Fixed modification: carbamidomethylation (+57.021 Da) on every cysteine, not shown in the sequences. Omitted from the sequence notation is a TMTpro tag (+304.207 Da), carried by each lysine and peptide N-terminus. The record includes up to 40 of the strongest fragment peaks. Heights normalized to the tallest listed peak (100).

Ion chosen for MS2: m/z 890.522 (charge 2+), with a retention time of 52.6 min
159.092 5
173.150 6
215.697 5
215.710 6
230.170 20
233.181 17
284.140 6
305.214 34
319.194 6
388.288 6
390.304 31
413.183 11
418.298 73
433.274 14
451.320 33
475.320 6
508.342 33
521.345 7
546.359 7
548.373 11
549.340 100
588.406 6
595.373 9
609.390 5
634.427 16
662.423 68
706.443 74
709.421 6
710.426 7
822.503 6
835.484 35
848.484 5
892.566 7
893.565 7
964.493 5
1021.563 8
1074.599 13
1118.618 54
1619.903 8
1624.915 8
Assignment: no reliable match

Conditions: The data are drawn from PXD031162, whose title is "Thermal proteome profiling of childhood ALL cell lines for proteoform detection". The sample derives from Homo sapiens. Experimental condition: material: cells; health: childhood B cell precursor acute lymphoblastic leukemia; extract: soluble protein after heat treatment; fraction: 56. Digestion of the proteins employed trypsin. Fragment spectra were generated by HCD and measured on Q Exactive HF.